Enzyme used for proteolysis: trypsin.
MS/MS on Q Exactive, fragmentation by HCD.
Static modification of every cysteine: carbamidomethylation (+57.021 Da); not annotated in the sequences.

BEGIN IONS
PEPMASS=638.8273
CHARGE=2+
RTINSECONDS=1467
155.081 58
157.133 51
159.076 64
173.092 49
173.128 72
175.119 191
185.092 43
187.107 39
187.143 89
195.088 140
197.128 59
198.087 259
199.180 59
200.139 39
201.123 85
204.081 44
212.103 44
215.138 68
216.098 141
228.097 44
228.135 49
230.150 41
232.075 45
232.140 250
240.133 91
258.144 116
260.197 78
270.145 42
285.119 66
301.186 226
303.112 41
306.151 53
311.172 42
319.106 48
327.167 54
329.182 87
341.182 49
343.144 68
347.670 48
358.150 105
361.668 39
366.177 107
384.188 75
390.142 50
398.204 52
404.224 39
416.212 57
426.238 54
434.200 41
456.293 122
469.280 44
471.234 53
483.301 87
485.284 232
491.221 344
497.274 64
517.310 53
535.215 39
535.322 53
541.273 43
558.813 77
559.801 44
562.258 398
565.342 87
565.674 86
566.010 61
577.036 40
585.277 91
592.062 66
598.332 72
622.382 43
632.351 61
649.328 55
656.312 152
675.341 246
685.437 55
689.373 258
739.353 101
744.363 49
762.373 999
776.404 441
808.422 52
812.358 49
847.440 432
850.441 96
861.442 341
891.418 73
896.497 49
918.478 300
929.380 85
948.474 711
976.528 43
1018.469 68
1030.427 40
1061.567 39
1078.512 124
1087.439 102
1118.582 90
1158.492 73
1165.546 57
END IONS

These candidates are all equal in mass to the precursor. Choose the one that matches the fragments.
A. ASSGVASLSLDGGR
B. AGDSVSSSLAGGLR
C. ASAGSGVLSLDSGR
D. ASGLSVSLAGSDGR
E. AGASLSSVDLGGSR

D. Number of matched b and y ions: 5 for A, 1 for B, 6 for C, 15 for D and 1 for E.

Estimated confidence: 0.99
Identified fragments: 175.119 y1, 232.140 y2, 434.200 y4, 491.221 y5, 562.258 y6, 675.341 y7, 762.373 y8, 861.442 y9, 948.474 y10, 1061.567 y11, 1118.582 y12, 159.076 b2, 216.098 b3, 329.182 b4, 416.212 b5, 744.363 y8-18, 198.087 b3-18, 311.172 b4-18, 398.204 b5-18, 497.274 b6-18, 301.186 a4, 173.128 int. LS-28, 187.107 int. SV, 201.123 int. LS, 240.133 int. SGL-18, 258.144 int. SGL